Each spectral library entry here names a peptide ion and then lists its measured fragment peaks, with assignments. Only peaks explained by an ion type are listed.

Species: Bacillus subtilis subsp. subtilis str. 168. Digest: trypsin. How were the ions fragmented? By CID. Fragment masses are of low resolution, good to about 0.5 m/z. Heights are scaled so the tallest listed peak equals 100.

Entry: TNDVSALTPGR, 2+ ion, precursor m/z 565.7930
1. (175.14 5) [y1+]
2. (329.15 61) [y3+]
3. (331.13 15) [b3+]
4. (402.26 16) [a4+]
5. (430.21 94) [y4+ or b4+]
6. (499.37 6) [b5-H2O+]
7. (517.23 8) [b5+]
8. (543.40 40) [y5+]
9. (544.43 16) [y5+ M+1]
10. (557.00 100) [precursor-H2O++]
11. (571.34 4) [b6-NH3+]
12. (588.33 8) [b6+]
13. (589.30 3) [b6+ M+1]
14. (614.44 23) [y6+]
15. (615.40 9) [y6+ M+1]
16. (673.42 4) [a7+]
17. (683.34 21) [b7-H2O+ or y7-H2O+]
18. (701.43 92) [y7+]
19. (702.41 32) [y7+ M+1]
20. (784.35 14) [b8-H2O+]
21. (785.39 15) [b8-NH3+]
22. (786.39 4) [b8-NH3+ M+1]
23. (800.55 8) [y8+]
24. (801.46 4) [y8+ M+1]
25. (802.42 34) [b8+]
26. (803.44 22) [b8+ M+1]
27. (915.42 17) [y9+]
Conf.: firm